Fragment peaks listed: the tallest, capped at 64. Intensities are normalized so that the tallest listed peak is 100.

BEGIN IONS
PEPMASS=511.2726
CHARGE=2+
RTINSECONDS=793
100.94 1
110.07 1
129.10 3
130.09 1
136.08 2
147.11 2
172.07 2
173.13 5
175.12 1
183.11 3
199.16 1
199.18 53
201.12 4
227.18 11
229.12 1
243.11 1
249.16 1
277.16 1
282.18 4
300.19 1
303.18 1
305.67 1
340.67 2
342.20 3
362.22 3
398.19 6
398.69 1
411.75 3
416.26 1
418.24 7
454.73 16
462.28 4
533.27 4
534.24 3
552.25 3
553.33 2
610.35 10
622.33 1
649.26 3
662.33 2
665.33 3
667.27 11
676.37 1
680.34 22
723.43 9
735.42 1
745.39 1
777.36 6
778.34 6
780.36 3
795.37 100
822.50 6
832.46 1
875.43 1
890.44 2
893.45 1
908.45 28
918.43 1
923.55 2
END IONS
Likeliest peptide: IIDFDRDK
Posterior probability: 99%
Molecular formula: C45H72N12O15
Theoretical neutral mass: 1020.5240 Da
Matched intensity: 73%
Backbone bonds with an ion: 6 of 7
Measured neutral mass: 1020.531 Da
Explained peaks: 129.10 is y(1)-H2O, 130.09 is y(1)-NH3, 147.11 is y(1), 199.18 is a(2), 227.18 is b(2), 229.12 is int ID, 340.67 is y(5)++, 342.20 is b(3), 398.19 is y(6)++, 418.24 is y(3), 454.73 is y(7)++, 533.27 is y(4), 534.24 is int DFDR, 662.33 is y(5)-H2O, 680.34 is y(5), 777.36 is y(6)-H2O, 778.34 is y(6)-NH3, 795.37 is y(6), 875.43 is b(7), 890.44 is y(7)-H2O, 908.45 is y(7)
Apparently also in the isolation window: VTVLGHLQR, charge 2, m/z 511.81; its peaks: 175.12 is y(1), 201.12 is b(2), 300.19 is b(3), 303.18 is y(2), 416.26 is y(3), 553.33 is y(4), 610.35 is y(5), 723.43 is y(6), 822.50 is y(7), 923.55 is y(8)

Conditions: Organism of origin: Acididesulfobacillus acetoxydans. Sample details: strain: DSM 29876; material: cells; medium: anoxic basal medium with glycerol and yeast extract; time: mid-exponential phase; treatment: nitrate as electron acceptor (20 mM nitrate). Digested with trypsin. These are HCD spectra acquired on Orbitrap Exploris 480.